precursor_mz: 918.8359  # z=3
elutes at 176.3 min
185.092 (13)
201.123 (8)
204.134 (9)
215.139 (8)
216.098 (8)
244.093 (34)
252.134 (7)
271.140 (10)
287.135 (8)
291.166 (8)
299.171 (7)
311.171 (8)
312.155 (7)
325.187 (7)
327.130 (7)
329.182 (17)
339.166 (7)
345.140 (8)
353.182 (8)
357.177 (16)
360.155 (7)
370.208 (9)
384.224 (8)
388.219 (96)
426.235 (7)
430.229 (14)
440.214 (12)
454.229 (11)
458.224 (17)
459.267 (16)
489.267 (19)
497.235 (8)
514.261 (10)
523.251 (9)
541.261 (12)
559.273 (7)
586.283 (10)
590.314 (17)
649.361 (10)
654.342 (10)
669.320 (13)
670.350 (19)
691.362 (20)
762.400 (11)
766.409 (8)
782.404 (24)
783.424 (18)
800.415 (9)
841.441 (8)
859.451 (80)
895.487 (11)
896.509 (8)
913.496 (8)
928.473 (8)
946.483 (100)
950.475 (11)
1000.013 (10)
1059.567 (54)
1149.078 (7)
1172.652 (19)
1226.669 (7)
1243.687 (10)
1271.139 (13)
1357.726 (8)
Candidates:
  GADLTGATLIGVNLTNALISPATTTPSGK - 0.99
Mods: none
Molecular formula: C119H204N32O42
Mass error: +1.7 ppm
Explained intensity: 75%
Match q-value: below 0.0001
From protein: Pentapeptide repeat family protein (CT2067, Q8KAT8)
Location: 394-422
Observed mass: 2753.486 Da
Residues the ladder does not order: G1-D3, G6-A7, T8-L9, G11-T15, G28-K29
Peak labels: 204.13: y2+ +GK, 291.17: y3+ +S, 388.22: y4+ +P, 489.27: y5+ +T, 590.31: y6+ +T, 691.36: y7+ +T, 762.40: y8+ +A, 859.45: y9+ +P, 430.23: y9++, 946.48: y10+ +S, 1059.57: y11+ +I, 1172.65: y12+ +L, 1243.69: y13+ +A, 1357.73: y14+ +N, 244.09: b3+ +GAD, 357.18: b4+ +L, 458.22: b5+ +T, 586.28: b7+ +GA, 800.42: b9+ +TL, 913.50: b10+ +I, 370.21: y4-H2O+, 841.44: y9-H2O+, 928.47: y10-H2O+, 1226.67: y13-NH3+, 339.17: b4-H2O+, 440.21: b5-H2O+, 497.24: b6-H2O+, 669.32: b8-H2O+, 782.40: b9-H2O+, 895.49: b10-H2O+, 216.10: a3+, 329.18: a4+, 185.09: internal SP, 201.12: internal IS, 215.14: internal LT, 271.14: internal GVN, 287.14: internal TNA, 299.17: internal NAL, 384.22: internal IGVN

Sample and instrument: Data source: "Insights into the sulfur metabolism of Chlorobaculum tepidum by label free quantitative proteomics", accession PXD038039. The biological material was derived from Chlorobaculum tepidum TLS. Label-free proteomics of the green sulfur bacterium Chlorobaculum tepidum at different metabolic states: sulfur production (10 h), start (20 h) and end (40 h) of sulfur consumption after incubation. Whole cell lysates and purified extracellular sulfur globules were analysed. Sample conditions: material: whole cell lysate; time: 20 hours post incubation. Protease used: trypsin. Dissociation method: HCD.